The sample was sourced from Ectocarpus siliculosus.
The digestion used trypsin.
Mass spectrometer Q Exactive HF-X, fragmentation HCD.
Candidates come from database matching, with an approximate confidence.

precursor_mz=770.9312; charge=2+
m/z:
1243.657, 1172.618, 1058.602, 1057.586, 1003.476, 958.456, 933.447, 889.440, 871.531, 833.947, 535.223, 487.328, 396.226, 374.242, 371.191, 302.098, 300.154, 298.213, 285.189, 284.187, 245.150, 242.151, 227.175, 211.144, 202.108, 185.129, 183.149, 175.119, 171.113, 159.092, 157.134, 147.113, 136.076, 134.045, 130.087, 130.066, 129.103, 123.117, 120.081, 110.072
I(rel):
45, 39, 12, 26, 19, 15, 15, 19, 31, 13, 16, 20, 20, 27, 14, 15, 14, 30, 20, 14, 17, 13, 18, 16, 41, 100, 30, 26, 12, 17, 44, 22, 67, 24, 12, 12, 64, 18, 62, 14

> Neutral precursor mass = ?
With 1.00728 as the proton mass, (m/z − 1.00728) × 2 = 1539.848 Da.

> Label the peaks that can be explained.
147.113 y(1); 374.242 y(3); 487.328 y(4); 871.531 y(8); 1057.586 y(10); 1172.618 y(11); 1243.657 y(12); 185.129 b(2); 298.213 b(3); 129.103 y(1)-H2O; 130.087 y(1)-NH3; 157.134 a(2); 300.154 int. IAD; 302.098 int. DGE; 371.191 int. AIAD

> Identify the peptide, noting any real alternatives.
IAIADGEVGEVIQVK [0.99]